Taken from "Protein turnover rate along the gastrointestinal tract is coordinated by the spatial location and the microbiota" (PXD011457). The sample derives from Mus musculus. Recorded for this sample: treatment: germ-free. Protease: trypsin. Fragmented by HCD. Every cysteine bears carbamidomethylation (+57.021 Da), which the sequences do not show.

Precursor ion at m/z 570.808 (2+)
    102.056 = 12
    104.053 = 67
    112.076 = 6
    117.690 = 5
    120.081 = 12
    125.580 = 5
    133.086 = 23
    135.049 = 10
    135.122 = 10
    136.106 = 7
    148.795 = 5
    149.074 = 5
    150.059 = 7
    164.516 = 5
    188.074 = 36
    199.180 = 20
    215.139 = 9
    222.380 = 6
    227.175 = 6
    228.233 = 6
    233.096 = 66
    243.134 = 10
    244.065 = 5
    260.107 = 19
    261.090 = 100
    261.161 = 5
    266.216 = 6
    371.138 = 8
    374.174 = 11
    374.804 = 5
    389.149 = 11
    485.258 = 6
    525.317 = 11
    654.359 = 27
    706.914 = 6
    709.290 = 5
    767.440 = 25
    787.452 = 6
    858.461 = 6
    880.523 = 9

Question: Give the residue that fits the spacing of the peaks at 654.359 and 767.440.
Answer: A gap of 113.081 fits leucine or isoleucine (L/I), residue mass 113.084.

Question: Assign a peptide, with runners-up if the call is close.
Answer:
#1 MEILEMQLK[+6.0201] (prob. 0.99)

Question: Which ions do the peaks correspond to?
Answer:
- 102.056: imm E
- 104.053: imm M
- 135.122: y1-H2O
- 136.106: y1-NH3
- 199.180: int. IL-CO
- 215.139: int. EI-CO
- 227.175: int. IL
- 233.096: a2
- 243.134: int. EI
- 260.107: int. MQ
- 261.090: b2
- 266.216: y2
- 371.138: int. EMQ-H2O
- 374.174: b3
- 389.149: int. EMQ
- 485.258: int. EILE
- 525.317: y4
- 654.359: y5
- 767.440: y6
- 880.523: y7